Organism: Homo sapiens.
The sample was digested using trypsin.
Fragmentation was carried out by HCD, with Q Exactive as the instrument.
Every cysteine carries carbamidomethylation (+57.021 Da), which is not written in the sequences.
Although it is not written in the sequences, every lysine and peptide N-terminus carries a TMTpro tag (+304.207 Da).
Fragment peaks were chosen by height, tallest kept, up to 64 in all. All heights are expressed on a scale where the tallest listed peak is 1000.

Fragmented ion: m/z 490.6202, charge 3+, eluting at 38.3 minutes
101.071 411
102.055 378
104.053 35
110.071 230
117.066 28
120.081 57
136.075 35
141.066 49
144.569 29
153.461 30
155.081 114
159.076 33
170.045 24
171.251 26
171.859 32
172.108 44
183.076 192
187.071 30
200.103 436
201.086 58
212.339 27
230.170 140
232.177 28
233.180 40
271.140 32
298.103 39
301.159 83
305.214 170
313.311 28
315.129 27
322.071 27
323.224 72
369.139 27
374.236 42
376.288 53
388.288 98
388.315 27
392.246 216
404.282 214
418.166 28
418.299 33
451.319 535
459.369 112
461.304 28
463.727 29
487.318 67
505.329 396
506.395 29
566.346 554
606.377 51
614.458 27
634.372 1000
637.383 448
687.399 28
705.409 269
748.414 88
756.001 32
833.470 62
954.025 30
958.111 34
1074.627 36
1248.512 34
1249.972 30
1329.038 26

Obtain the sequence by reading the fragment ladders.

With a charge of 3+, the precursor at m/z 490.6202 amounts to 1468.839 Da as a neutral molecule.

Series: y; read from: C-terminus; start: water plus a proton (19.018):
y1 451.319: +432.301 = K(+304.21)
y2 566.346: +115.027 = D
y3 637.383: +71.037 = A
Last y ion to MH+: 832.46 = a gap that this step does not resolve

b fragments, read from the N-terminus, starting with one proton (1.007):
b1 392.246: +391.239 = S with the terminal +304.21
b2 505.329: +113.083 = L/I
b3 634.372: +129.043 = E
b4 705.409: +71.037 = A
b5 833.470: +128.061 = Q
Gap from the last b ion to MH+ - H2O: 618.37 = possibly K(+304.21) + W (order not shown)

The match is the peptide SLEAQADK. Its calculated mass is 1468.838 Da. The mass differences alone cannot distinguish L from I.

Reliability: almost certain
Explained peaks: 634.372 b3, 566.346 y2, 451.319 y1, 637.383 y3, 200.103 internal-AQ, 101.071 imm Q, 505.329 b2, 102.055 imm E, 705.409 b4, 392.246 b1, 183.076 internal-EA-H2O, 305.214 cleaved tag, 748.414 y4-NH3, 487.318 b2-H2O, 833.470 b5, 201.086 internal-EA, 606.377 a3, 172.108 internal-AQ-CO, 159.076 internal-AD-CO, 271.140 internal-AQA, 187.071 internal-AD, 687.399 b4-H2O, 315.129 internal-QAD